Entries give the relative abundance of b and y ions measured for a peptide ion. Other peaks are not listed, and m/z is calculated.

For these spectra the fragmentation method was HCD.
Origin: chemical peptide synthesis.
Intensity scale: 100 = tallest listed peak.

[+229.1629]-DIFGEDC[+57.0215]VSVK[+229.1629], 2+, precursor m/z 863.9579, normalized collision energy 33
| 345.197 | 100 | (b1)
| 376.276 | 63 | (y1)
| 458.281 | 41 | (b2)
| 475.344 | 17 | (y2)
| 562.376 | 33 | (y3)
| 605.350 | 20 | (b3)
| 661.445 | 7 | (y4)
| 662.371 | 8 | (b4)
| 791.414 | 10 | (b5)
| 821.475 | 17 | (y5)
| 906.441 | 23 | (b6)
| 936.502 | 7 | (y6)
| 1065.545 | 2 | (y7)
| 1066.471 | 10 | (b7)
| 1122.566 | 9 | (y8)
| 1165.540 | 6 | (b8)
| 1252.572 | 7 | (b9)
| 1269.635 | 8 | (y9)
| 1351.640 | 3 | (b10)
| 1382.719 | 5 | (y10)

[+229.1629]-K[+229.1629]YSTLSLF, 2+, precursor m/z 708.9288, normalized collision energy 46
| 166.086 | 16 | (y1)
| 279.170 | 6 | (y2)
| 469.789 | 100 | (b4^2+)
| 526.331 | 25 | (b5^2+)
| 569.847 | 9 | (b6^2+)
| 587.428 | 38 | (b1)
| 750.491 | 13 | (b2)
| 837.523 | 16 | (b3)
| 938.571 | 18 | (b4)
| 1051.655 | 3 | (b5)
| 1138.687 | 2 | (b6)

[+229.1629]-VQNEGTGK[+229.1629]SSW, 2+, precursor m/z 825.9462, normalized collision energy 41
| 205.097 | 6 | (y1)
| 329.239 | 100 | (b1)
| 457.297 | 69 | (b2)
| 571.340 | 46 | (b3)
| 636.869 | 13 | (b8^2+)
| 680.385 | 8 | (b9^2+)
| 700.383 | 51 | (b4)
| 736.419 | 21 | (y4)
| 757.404 | 35 | (b5)
| 793.441 | 38 | (y5)
| 858.452 | 22 | (b6)
| 894.488 | 18 | (y6)
| 915.473 | 22 | (b7)
| 951.510 | 49 | (y7)
| 1080.552 | 21 | (y8)
| 1194.595 | 17 | (y9)
| 1322.654 | 15 | (y10)

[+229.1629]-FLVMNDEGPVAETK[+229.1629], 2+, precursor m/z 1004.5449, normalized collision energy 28
| 376.276 | 36 | (y1)
| 377.239 | 55 | (b1)
| 477.323 | 63 | (y2)
| 490.323 | 76 | (b2)
| 589.391 | 100 | (b3)
| 606.366 | 30 | (y3)
| 677.403 | 40 | (y4)
| 720.432 | 39 | (b4)
| 776.472 | 2 | (y5)
| 834.474 | 20 | (b5)
| 873.524 | 24 | (y6)
| 930.546 | 50 | (y7)
| 949.501 | 60 | (b6)
| 1059.588 | 50 | (y8)
| 1078.544 | 33 | (b7)
| 1135.566 | 16 | (b8)
| 1174.615 | 14 | (y9)
| 1232.618 | 2 | (b9)
| 1288.658 | 21 | (y10)
| 1331.687 | 13 | (b10)
| 1402.724 | 9 | (b11)
| 1419.699 | 28 | (y11)
| 1518.767 | 12 | (y12)
| 1531.766 | 10 | (b12)
| 1631.851 | 8 | (y13)